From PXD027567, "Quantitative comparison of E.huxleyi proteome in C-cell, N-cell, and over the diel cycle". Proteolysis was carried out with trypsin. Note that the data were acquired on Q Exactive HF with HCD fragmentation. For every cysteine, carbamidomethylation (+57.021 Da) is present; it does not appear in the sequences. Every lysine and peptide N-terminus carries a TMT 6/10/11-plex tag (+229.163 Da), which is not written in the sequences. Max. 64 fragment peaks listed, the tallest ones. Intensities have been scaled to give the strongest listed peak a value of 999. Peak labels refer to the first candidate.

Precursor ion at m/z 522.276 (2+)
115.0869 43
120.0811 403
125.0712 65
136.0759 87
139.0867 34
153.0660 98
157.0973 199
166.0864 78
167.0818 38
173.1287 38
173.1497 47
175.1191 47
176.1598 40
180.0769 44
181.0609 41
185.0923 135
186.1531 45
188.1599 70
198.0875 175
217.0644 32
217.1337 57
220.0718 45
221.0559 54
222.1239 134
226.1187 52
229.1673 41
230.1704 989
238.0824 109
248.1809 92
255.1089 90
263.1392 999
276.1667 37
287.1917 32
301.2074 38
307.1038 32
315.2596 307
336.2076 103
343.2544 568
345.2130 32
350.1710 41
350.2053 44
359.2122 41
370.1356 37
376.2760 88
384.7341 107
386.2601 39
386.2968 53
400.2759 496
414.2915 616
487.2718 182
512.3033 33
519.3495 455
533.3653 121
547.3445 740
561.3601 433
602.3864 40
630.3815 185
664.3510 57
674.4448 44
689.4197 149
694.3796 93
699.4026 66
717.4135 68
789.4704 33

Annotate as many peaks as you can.
y1: 166.0864
y2: 263.1392
y3: 350.1710
b1: 343.2544
b2: 400.2759
b3: 547.3445
b4: 694.3796
b4-CH4SO: 630.3815
b5-CH4SO: 717.4135
a1: 315.2596
a3: 519.3495
SP-CO internal: 157.0973
SP-H2O internal: 167.0818
SP internal: 185.0923
imm. F: 120.0811
intact tag: 230.1704

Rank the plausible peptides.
{"LGFM(+15.99)SPF": 0.99}

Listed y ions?
y1, y2 and y3.

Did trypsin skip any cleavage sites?
Missed cleavages: none.

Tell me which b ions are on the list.
b1, b2, b3 and b4.